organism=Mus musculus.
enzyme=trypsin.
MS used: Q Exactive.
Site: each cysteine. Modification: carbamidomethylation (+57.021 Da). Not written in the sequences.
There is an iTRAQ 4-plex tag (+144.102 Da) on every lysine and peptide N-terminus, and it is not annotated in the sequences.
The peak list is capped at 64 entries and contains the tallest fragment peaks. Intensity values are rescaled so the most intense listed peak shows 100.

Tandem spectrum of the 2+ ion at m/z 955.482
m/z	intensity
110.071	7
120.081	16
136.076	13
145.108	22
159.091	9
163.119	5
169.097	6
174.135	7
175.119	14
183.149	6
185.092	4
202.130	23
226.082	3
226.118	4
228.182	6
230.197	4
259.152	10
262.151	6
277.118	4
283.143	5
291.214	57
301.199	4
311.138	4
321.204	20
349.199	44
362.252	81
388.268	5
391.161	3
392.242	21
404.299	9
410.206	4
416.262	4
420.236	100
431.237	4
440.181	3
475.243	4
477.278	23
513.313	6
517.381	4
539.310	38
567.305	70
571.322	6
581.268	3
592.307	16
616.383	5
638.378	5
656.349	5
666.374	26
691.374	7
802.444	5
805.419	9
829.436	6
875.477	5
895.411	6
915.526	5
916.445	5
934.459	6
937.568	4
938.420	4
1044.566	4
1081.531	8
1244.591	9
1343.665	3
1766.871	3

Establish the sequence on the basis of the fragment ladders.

The precursor ion (m/z 955.482, charge 2+) has a neutral mass of 1908.949 Da.

Beginning at water plus a proton (19.018), read the y ions from the C-terminus:
y1 291.214: +272.196 = K(+144.10)
y2 362.252: +71.038 = A
y3 477.278: +115.026 = D
y4 592.307: +115.029 = D
y5 691.374: +99.067 = V
y6 805.419: +114.045 = N
y7 934.459: +129.040 = E
y8 1081.531: +147.072 = F
y9 1244.591: +163.060 = Y
y10 1343.665: +99.074 = V
Last y ion to MH+: 566.29 = unidentified residues

The b series goes from the N-terminus, and its starting value is a proton (1.007):
b1 202.130: +201.123 = G with the terminal +144.10
b2 349.199: +147.069 = F
b3 420.236: +71.037 = A
b4 567.305: +147.069 = F
b5 666.374: +99.069 = V
b6 829.436: +163.062 = Y

So the match is GFAFVYFENVDDAK, and its mass works out to 1908.950 Da.

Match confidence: firm, 99%
Peak annotations: 291.214 [y1], 362.252 [y2], 477.278 [y3], 592.307 [y4], 691.374 [y5], 805.419 [y6], 934.459 [y7], 1081.531 [y8], 1244.591 [y9], 1343.665 [y10], 202.130 [b1], 349.199 [b2], 420.236 [b3], 567.305 [b4], 666.374 [b5], 829.436 [b6], 916.445 [y7-H2O], 174.135 [a1], 321.204 [a2], 392.242 [a3], 539.310 [a4], 638.378 [a5], 277.118 [internal-FE], 283.143 [internal-YF-CO], 311.138 [internal-YF], 391.161 [internal-FEN], 410.206 [internal-FVY], 440.181 [internal-YFE], 120.081 [imm F], 136.076 [imm Y], 145.108 [tag ion]